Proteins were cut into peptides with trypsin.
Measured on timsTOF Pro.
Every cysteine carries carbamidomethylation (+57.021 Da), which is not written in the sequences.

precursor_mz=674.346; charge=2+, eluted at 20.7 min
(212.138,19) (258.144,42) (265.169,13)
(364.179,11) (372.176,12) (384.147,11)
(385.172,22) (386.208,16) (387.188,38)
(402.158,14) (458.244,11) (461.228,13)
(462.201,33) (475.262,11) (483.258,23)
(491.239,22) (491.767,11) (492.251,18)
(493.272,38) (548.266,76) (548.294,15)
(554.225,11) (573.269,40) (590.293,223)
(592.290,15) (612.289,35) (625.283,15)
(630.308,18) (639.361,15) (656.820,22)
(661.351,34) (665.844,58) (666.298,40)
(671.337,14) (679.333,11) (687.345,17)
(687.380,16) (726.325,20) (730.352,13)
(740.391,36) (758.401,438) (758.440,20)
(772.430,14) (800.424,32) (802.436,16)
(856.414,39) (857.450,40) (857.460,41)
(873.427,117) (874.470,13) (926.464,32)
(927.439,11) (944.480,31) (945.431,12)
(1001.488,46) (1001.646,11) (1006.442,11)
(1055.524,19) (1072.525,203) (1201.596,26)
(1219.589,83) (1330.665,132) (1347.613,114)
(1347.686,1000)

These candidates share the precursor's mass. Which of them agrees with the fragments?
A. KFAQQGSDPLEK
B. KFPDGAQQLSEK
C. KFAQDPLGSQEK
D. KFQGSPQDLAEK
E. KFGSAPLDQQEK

Selected: C, KFAQDPLGSQEK. Matched b and y ion counts: 6 for A, 3 for B, 15 for C, 6 for D and 5 for E.

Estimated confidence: 99%
Assignments:
mz,ion
491.239,y4
548.266,y5
661.351,y6
758.401,y7
873.427,y8
1001.488,y9
1219.589,y11
475.262,b4
590.293,b5
687.345,b6
800.424,b7
857.450,b8
944.480,b9
1072.525,b10
1201.596,b11
258.144,y2-18
386.208,y3-18
387.188,y3-17
740.391,y7-18
856.414,y8-17
458.244,b4-17
573.269,b5-17
926.464,b9-18
1055.524,b10-17
592.290,b11-18(2+)
772.430,a7
1347.686,p
402.158,GSQE internal
483.258,PLGSQ internal